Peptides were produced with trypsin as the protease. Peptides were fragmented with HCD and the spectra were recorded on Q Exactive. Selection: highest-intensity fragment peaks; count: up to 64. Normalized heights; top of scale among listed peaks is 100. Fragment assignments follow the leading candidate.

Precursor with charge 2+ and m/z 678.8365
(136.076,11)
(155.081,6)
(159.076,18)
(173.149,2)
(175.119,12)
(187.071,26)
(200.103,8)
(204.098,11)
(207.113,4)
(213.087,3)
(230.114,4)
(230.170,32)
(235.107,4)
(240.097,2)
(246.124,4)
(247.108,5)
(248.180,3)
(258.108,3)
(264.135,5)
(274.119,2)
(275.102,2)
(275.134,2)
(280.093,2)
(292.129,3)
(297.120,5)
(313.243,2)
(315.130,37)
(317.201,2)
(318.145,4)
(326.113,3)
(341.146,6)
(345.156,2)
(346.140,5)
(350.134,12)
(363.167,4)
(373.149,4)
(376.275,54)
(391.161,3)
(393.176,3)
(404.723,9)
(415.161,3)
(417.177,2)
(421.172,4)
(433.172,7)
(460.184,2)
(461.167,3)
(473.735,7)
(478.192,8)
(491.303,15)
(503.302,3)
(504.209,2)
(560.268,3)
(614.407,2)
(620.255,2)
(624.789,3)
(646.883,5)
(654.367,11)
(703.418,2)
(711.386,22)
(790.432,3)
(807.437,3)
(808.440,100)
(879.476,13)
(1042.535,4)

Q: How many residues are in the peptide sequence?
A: It contains 10 residues.

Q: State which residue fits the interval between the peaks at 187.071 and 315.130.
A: The difference is 128.059, which corresponds to glutamine (Q), residue mass 128.059.

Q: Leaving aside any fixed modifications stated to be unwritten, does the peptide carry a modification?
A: Yes, as follows: a TMT 6/10/11-plex tag on K10.

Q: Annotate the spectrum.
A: y1 376.275, y2 491.303, y3 654.367, y4 711.386, y5 808.440, y5^2 404.723, y6 879.476, y7 1042.535, b2 187.071, b3 315.130, b4 478.192, y5-H2O 790.432, b3-H2O 297.120, b4-H2O 460.184, b4-NH3 461.167, a2 159.076, int(PG) 155.081, int(AQ) 200.103, int(YA-CO) 207.113, int(YA) 235.107, int(QY-CO) 264.135, int(QY) 292.129, int(PGY) 318.145, int(AQY) 363.167, int(PGYD) 433.172, immonium Y 136.076, tag ion 230.170

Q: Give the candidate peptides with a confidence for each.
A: DAQYAPGYDK[TMT6plex]
Certainty: high, 99%